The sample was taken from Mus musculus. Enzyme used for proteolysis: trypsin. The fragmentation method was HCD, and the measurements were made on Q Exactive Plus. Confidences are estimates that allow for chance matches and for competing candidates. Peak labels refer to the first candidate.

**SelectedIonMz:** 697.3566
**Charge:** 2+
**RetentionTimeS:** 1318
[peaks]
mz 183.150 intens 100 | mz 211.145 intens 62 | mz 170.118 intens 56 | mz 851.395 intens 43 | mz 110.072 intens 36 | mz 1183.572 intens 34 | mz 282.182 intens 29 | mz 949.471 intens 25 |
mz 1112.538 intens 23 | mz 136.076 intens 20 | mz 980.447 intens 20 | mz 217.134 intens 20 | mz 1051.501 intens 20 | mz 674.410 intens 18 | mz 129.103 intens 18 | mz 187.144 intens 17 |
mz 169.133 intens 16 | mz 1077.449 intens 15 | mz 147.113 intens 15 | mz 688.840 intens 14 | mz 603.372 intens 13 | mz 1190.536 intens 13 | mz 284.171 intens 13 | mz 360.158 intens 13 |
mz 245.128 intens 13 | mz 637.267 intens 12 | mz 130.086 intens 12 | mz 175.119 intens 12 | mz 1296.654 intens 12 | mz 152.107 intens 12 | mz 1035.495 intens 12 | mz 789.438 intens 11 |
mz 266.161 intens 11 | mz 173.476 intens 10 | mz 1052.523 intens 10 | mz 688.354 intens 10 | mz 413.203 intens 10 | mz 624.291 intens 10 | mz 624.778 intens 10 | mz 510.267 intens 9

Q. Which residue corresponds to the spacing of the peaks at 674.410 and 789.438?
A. Delta = 115.028; match: aspartate (D) (residue mass 115.027).

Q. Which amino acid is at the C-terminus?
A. K = lysine.

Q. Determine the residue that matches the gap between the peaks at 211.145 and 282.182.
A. Gap 71.037: alanine (A), residue mass 71.037.

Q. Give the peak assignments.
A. y1 +K at 147.113, y4 +K(hib)EI at 603.372, y5 +A at 674.410, y6 +D at 789.438, y7 +C(cam) at 949.471, y8 +Y at 1112.538, y9 +A at 1183.572, y10 +L at 1296.654, b2 +PL at 211.145, b3 +A at 282.182, y1-H2O at 129.103, y1-NH3 at 130.086, a2 at 183.150, precursor-H2O^2 at 688.354, precursor-NH3^2 at 688.840, Y immonium at 136.076

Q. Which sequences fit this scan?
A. PLAYC(cam)DAK(hib)EIK
Estimated confidence: probable

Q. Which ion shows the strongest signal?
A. m/z: 183.150 | Ion: a2 | Description: the first 2 residues (PL), charge 1+, minus CO